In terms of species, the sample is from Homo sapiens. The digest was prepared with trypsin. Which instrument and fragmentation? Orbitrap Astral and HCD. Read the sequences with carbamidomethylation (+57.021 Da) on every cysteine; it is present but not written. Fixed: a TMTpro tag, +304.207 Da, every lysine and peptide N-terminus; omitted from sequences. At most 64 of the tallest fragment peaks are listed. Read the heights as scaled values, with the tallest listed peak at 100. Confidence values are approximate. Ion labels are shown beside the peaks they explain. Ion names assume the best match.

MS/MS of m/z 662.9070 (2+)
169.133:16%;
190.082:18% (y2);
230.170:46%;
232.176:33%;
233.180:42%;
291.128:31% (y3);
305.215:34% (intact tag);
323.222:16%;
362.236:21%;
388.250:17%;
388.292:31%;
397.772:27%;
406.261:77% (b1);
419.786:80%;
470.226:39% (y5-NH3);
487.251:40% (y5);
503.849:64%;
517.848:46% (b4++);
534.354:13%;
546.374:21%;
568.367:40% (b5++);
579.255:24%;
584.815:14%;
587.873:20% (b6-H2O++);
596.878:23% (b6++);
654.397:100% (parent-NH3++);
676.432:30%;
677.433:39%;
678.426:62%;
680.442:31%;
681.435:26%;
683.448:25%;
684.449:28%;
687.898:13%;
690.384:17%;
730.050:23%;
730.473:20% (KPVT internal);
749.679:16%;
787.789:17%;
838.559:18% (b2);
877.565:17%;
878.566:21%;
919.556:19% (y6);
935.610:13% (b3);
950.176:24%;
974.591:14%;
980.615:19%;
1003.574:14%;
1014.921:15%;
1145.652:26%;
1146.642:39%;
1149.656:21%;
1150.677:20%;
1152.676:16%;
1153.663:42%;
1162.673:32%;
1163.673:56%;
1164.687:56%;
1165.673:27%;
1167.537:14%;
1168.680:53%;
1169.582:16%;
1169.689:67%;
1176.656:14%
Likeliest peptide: TKPVTGN
Est. probability: 0.98
Elemental formula: C46[13C]14H103N11[15N]4O17; Error: -1.0 ppm; Intensity explained: 28%; Backbone bonds with an ion: 6 of 6; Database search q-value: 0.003; Protein: Cytoplasmic dynein 1 heavy chain 1 (DYNC1H1, Q14204); Position in protein: 1264-1270; Taxon: Homo sapiens; Peptide ends: one end was not made by the enzyme; Order taken from the database: none